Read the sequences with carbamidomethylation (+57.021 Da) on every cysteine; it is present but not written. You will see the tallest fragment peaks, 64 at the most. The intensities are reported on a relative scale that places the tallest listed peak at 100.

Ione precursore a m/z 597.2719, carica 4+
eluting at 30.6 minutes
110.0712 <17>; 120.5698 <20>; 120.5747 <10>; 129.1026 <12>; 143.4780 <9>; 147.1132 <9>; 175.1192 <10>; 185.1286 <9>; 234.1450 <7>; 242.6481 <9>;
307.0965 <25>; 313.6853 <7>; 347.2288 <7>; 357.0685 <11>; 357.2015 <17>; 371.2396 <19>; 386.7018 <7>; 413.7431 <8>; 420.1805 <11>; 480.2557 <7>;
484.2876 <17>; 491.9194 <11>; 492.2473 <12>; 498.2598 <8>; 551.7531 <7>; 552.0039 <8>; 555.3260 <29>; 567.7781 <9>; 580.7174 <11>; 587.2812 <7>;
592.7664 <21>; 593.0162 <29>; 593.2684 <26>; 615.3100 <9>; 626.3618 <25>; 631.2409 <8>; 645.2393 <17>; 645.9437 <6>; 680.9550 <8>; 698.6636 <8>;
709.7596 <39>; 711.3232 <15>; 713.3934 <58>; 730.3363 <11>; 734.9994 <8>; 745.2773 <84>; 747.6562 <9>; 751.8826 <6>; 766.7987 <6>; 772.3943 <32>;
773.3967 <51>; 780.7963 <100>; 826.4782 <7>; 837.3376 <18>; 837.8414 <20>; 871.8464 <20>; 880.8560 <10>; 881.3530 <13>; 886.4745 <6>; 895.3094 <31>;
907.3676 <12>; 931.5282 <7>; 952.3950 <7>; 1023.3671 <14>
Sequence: M[Dioxidation]EESRDDQHEEAALSAAHLSK (prob. 85%)
Chemical formula: C95H152N30O40S
Bonds covered: 15 of 20
Organism: Caenorhabditis elegans
Neutral mass: 2385.058 Da
Fragment ions:
147.11,y1
234.15,y2
347.23,y3
484.29,y4
242.65,y4++
555.33,y5
626.36,y6
313.69,y6++
713.39,y7
357.20,y7++
826.48,y8
413.74,y8++
698.66,y19+++
895.31,b7
1023.37,b8
580.72,b9++
645.24,b10++
709.76,b11++
745.28,b12++
780.80,b13++
837.34,b14++
880.86,b15++
129.10,y1-H2O
871.85,b15-H2O++
907.37,b16-H2O++
592.77,precursor-H2O++++
593.02,precursor-NH3++++
185.13,internal-AL
110.07,imm H
593.27,precursor-NH3++++ M+1
837.84,b14++ M+1
881.35,b15++ M+1

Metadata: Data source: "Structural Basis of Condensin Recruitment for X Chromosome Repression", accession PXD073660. The origin of the sample is Caenorhabditis elegans. The study asks how the C. elegans dosage compensation condensin IDC is recruited to the X chromosomes and identifies SDC-3 as an adaptor binding the DPY-27 elbow. Purified recombinant condensin IDC subcomplexes and SDC-3 fragments were cross-linked with BS3 and analysed by cross-linking mass spectrometry to support cryo-EM structural modelling. Sample conditions: treatment: BS3 cross-linking; dose: 0.5 mM BS3; extract: in-gel trypsin digest of cross-linked bands. The protein sample was treated with trypsin for digestion. Instrument of acquisition: Orbitrap Ascend.